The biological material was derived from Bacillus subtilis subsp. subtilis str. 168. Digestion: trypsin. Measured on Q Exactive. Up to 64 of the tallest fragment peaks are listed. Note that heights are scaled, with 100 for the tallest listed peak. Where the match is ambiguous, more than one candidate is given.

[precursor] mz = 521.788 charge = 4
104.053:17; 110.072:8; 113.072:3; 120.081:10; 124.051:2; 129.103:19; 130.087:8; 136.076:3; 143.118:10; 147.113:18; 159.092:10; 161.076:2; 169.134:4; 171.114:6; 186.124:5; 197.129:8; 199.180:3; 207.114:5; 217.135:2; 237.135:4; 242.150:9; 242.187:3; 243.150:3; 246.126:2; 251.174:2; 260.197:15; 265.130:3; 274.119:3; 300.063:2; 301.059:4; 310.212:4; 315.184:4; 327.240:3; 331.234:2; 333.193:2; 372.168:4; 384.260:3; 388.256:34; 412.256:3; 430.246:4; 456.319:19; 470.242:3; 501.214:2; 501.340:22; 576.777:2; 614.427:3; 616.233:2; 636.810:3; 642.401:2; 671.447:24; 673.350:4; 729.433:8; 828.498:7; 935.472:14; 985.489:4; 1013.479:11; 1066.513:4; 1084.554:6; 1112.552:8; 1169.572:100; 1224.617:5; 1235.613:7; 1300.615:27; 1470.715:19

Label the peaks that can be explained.
m/z 147.113: y1
m/z 260.197: y2
m/z 331.234: y3
m/z 388.256: y4
m/z 501.340: y5
m/z 251.174: y5++
m/z 614.427: y6
m/z 671.447: y7
m/z 372.168: b3
m/z 501.214: b4
m/z 616.233: b5
m/z 1013.479: b8
m/z 1112.552: b9
m/z 1169.572: b10
m/z 1300.615: b11
m/z 1470.715: b13
m/z 129.103: y1-H2O
m/z 130.087: y1-NH3
m/z 242.187: y2-H2O
m/z 576.777: b10-NH3++
m/z 207.114: a2
m/z 985.489: a8
m/z 1084.554: a9
m/z 143.118: internal IG-CO
m/z 171.114: internal IG
m/z 242.150: internal LGA
m/z 104.053: imm M
m/z 110.072: imm H
m/z 120.081: imm F

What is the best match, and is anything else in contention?
SFHEDLRQVGMIGLLGAIK
Match probability: 0.99
Alternatives: -

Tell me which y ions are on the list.
y1, y2, y3, y4, y5, y6 and y7.